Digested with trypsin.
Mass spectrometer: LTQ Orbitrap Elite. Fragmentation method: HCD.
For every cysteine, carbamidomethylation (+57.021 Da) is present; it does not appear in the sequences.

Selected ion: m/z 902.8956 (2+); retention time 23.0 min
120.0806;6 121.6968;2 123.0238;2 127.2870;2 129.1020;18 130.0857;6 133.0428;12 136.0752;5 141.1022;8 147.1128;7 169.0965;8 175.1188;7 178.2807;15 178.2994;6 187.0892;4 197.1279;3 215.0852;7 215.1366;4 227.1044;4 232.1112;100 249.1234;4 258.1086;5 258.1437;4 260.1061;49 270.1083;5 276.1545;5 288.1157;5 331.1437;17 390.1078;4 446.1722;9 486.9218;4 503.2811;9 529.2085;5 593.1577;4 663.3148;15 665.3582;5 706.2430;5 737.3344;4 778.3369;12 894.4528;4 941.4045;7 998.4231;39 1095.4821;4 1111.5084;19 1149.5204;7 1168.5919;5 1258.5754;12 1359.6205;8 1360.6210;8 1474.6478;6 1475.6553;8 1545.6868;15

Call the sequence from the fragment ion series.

Precursor m/z 902.8956, charge 2+, neutral mass 1803.777 Da.

y ladder from the C-terminus, baseline water + proton = 19.018:
y1 147.1128: +128.0950 = K
y2 276.1545: +129.0417 = E
y4 503.2811: +227.1266 = a gap that fits A + R, or L/I + N, or Q + V (order open)
y5 663.3148: +160.0337 = C(+57.02)
y6 778.3369: +115.0221 = D
y7 941.4045: +163.0676 = Y
y8 998.4231: +57.0186 = G
y9 1111.5084: +113.0853 = L/I
y10 1258.5754: +147.0670 = F
y11 1359.6205: +101.0451 = T
y12 1474.6478: +115.0273 = D
y13 1545.6868: +71.0390 = A
From the final y ion to the full peptide (MH+): 259.10 = a gap that fits C(+57.02) + V, or M + Q (order open)

The b series is read from the N-terminus and starts from a proton (1.007):
b2 260.1061: +259.0988 = a gap that fits C(+57.02) + V, or M + Q (order open)
b3 331.1437: +71.0376 = A
b4 446.1722: +115.0285 = D

Combined: [gap 259.0988]ADTFLGYDC[gap 227.1266]EK. These steps give only the mass of each gap. Any L could be I.

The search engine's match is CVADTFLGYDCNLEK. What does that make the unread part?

C[Carbamidomethyl]V accounts for the 259.0988 gap (calc. 259.099).
NL accounts for the 227.1266 gap (calc. 227.127).
Whole peptide: calculated 1803.781 Da, measured 1803.777.

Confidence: 99%
What each peak is: Imm-F at 120.0806, y1-H2O at 129.1020, y1-NH3 at 130.0857, a1 at 133.0428, Imm-Y at 136.0752, y1 at 147.1128, a2 at 232.1112, int TF at 249.1234, y2-H2O at 258.1437, b2 at 260.1061, y2 at 276.1545, b3 at 331.1437, int DCN at 390.1078, b4 at 446.1722, y4 at 503.2811, b5-H2O at 529.2085, y5 at 663.3148, y6 at 778.3369, y7 at 941.4045, y8 at 998.4231, y9 at 1111.5084, y10 at 1258.5754, y11 at 1359.6205, y11 isotope at 1360.6210, y12 at 1474.6478, y12 isotope at 1475.6553, y13 at 1545.6868